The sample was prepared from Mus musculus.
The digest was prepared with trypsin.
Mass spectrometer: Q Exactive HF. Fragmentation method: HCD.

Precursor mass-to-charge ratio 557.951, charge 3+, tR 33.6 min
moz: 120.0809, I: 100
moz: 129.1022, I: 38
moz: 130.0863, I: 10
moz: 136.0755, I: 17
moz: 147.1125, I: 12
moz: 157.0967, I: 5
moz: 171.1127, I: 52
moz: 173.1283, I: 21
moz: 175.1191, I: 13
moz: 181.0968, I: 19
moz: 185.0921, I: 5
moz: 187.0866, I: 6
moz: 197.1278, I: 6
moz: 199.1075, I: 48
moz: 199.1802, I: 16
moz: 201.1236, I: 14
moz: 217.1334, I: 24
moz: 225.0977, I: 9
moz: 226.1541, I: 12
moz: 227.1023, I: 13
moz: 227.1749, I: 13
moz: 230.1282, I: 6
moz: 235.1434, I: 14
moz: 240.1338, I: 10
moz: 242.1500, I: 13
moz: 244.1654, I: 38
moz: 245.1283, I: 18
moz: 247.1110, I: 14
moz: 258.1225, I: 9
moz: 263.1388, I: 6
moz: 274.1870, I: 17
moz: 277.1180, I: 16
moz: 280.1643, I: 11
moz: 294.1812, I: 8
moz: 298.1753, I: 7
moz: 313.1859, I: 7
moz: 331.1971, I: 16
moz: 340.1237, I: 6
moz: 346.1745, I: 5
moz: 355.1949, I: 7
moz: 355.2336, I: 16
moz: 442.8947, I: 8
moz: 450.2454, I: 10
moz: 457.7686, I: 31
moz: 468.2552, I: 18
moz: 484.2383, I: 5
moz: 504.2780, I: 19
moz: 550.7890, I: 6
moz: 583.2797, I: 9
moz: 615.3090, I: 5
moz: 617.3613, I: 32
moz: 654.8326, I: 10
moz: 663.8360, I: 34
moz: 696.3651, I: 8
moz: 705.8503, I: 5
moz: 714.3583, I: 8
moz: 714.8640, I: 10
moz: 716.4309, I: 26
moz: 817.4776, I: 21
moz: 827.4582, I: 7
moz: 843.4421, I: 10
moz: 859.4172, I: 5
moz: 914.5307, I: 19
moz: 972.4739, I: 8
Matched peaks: 147.1125 [y1 +K], 244.1654 [y2 +P], 331.1971 [y3 +S], 468.2552 [y4 +H], 583.2797 [y5 +D], 696.3651 [y6 +I], 843.4421 [y7 +F], 972.4739 [y8 +E], 550.7890 [y9++ +K], 615.3090 [y10++ +E], 663.8360 [y11++ +P], 442.8947 [y11+++], 714.3583 [y12++ +T], 245.1283 [b2 +FP], 346.1745 [b3 +T], 129.1022 [y1-H2O], 130.0863 [y1-NH3], 226.1541 [y2-H2O], 313.1859 [y3-H2O], 157.0967 [y3-H2O++], 450.2454 [y4-H2O], 654.8326 [y11-H2O++], 217.1334 [a2], 340.1237 [internal DHS], 355.1949 [internal PEK], 484.2383 [internal PEKE], 120.0809 [imm F], 714.8640 [y12++ 13C]
Best match: FPTPEKEFIDHSPK 99%
Chemical formula: C78H114N18O23
Explained intensity: 44%
Cleavages seen: 12 of 13
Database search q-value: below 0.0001
From protein: NADH dehydrogenase [ubiquinone] 1 beta subcomplex subunit 5, mitochondrial (Ndufb5, Q9CQH3)
Location: 171-184
Precursor neutral mass: 1670.831 Da
Peptide ends: one end was not made by the enzyme